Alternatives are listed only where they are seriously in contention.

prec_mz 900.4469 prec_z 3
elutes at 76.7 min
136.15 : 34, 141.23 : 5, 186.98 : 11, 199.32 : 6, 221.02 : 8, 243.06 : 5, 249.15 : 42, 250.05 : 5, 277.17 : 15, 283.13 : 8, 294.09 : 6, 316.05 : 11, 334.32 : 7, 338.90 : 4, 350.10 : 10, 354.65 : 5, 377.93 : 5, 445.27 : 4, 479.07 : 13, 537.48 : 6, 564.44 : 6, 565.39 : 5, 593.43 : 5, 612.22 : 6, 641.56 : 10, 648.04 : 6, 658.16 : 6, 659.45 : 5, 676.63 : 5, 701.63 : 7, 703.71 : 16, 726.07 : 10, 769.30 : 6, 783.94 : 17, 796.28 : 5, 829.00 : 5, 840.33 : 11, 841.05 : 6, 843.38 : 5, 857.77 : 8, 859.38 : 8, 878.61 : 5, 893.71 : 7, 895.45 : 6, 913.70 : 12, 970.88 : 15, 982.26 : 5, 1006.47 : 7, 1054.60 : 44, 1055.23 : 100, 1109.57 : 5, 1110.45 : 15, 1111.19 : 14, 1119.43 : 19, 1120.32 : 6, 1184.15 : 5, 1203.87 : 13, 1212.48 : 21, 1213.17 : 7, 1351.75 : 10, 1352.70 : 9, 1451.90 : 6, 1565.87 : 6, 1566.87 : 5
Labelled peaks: 294.09 -> y2 +FK, 537.48 -> y5 +TAA, 893.71 -> y8 +EKV, 1109.57 -> y10 +SE, 648.04 -> y13++ +GGA, 1351.75 -> y14 +G, 676.63 -> y14++, 726.07 -> y15++ +V, 1565.87 -> y16 +D, 840.33 -> y17++ +L, 913.70 -> y18++ +F, 970.88 -> y19++ +N, 1054.60 -> y21++ +PA, 1119.43 -> y22++ +E, 1212.48 -> y24++ +GE, 277.17 -> b2 +LY, 334.32 -> b3 +G, 1203.87 -> b24++, 641.56 -> y19-H2O+++, 316.05 -> b3-H2O, 249.15 -> a2, 703.71 -> b13++ or y21+++, 1110.45 -> y22-H2O++ or y22-NH3++, 136.15 -> immonium Y, 1352.70 -> y14 13C, 1566.87 -> y16 13C
Candidate sequences:
* LYGEEPANFLDVGGGASEEKVTAAFK - 0.99
Mods: none; Formula: C121H183N29O41; Calculated mass: 2698.3126 Da; Error: +2.3 ppm; Protein match: Succinate--CoA ligase [ADP-forming] subunit beta (sucC, A0A1S1P7B2); Species: Methylorubrum extorquens; Precursor neutral mass: 2698.319 Da; Order taken from the database: L1-Y2, P6-A7, G14-A16, S17-E18, E19-V21, T22-A24, F25-K26

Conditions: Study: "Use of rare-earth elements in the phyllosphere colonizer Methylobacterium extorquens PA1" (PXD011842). Species of origin: Methylorubrum extorquens PA1. Experimental condition: strain: PA1; material: bacterial cells; setting: in planta (Arabidopsis thaliana phyllosphere). The protein sample was treated with trypsin for digestion. Measured on Orbitrap Fusion (HCD). Fragment masses are of low resolution, good to about 0.5 m/z.